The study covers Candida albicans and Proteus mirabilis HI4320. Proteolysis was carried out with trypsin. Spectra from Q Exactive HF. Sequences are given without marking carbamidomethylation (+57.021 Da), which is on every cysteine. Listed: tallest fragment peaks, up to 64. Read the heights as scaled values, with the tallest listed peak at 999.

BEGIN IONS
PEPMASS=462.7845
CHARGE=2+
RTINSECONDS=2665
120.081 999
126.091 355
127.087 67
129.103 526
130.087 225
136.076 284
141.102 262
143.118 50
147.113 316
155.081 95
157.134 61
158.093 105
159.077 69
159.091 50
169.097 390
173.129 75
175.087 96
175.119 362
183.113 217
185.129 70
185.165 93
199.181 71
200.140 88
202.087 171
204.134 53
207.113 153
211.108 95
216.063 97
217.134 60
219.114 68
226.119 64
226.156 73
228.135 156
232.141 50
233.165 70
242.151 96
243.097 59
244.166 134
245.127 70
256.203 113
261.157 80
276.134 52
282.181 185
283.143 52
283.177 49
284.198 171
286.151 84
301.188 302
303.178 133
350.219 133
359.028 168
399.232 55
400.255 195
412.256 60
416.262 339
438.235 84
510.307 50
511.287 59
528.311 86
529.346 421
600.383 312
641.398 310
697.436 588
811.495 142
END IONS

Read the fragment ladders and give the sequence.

Precursor: m/z 462.7845; charge: 2+; neutral mass: 923.554 Da.

The y ions, taken from the C-terminus, build up from water plus a proton (19.018):
y1 175.119: +156.101 = R
y2 232.141: +57.022 = G
y3 303.178: +71.037 = A
y4 416.262: +113.084 = L/I
y5 529.346: +113.084 = L/I
y6 600.383: +71.037 = A
y7 697.436: +97.053 = P
Going from the last y ion to the whole peptide (MH+): 227.13 = a gap (could be A + R, or L/I + N, or Q + V, in either order)

Sequence with mass gaps: [gap 227.13]PALLAGR. Each L may be isoleucine.

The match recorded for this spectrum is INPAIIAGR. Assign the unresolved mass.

227.13 = IN (calculated 227.127)
The peptide's calculated mass is 923.555 Da.

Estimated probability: 0.99
Ion assignments: y1-17 at 158.093, y1 at 175.119, a2 at 200.140, b2-17 at 211.108, b2 at 228.135, y2 at 232.141, int IAG at 242.151, int PAI at 282.181, int NPA at 283.143, y3-17 at 286.151, y3 at 303.178, y4-17 at 399.232, y4 at 416.262, y5 at 529.346, y6 at 600.383, y7 at 697.436